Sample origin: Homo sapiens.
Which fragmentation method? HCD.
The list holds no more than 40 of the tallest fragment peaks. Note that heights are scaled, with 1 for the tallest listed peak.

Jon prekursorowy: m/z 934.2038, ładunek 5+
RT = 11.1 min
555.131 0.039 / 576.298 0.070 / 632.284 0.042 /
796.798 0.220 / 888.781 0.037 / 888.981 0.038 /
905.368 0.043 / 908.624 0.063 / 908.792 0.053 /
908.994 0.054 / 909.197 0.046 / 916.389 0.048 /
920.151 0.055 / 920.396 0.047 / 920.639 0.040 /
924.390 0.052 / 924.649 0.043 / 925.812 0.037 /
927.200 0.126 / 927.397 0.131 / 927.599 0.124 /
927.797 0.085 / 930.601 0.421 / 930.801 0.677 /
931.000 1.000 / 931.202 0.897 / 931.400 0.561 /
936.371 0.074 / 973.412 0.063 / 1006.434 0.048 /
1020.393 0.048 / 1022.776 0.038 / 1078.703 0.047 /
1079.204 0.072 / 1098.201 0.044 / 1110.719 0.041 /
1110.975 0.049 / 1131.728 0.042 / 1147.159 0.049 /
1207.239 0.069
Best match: EVKNEEEDQKEDEEDQNEEKGEAGKEDKDEKGEEDGKEDK
Chance of being right: 60%
Precursor neutral mass: 4665.983 Da
What each peak is: 576.298 y5; 632.284 y11^2; 930.601 parent-H2O^5; 930.801 parent-NH3^5; 931.000 parent-NH3^5 M+1; 931.202 parent-NH3^5 M+2; 931.400 y8-H2O; 973.412 b8; 1006.434 y9